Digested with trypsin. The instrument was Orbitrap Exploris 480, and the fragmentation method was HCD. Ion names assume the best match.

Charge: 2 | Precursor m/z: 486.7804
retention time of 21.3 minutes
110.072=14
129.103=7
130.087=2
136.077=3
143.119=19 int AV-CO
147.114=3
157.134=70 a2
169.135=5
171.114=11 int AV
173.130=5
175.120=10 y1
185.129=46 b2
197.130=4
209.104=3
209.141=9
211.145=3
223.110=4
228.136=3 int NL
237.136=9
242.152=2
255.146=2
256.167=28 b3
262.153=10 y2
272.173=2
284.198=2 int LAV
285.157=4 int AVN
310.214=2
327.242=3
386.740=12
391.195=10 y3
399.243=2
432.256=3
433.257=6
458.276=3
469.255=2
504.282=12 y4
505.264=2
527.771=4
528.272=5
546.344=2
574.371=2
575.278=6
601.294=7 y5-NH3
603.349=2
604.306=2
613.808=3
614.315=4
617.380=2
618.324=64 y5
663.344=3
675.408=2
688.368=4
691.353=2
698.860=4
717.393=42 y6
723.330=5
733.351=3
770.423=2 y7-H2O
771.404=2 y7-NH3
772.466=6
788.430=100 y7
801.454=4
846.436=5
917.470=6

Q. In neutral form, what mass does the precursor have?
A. 971.546 Da = 2 × (m/z − 1.00728).

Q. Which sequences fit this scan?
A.
#1 ALAVNLESR, probability 99%

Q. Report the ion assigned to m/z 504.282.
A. m/z 504.282 is y4: the last 4 residues (LESR), charge 1+.

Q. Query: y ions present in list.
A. y1, y2, y3, y4, y5, y6 and y7.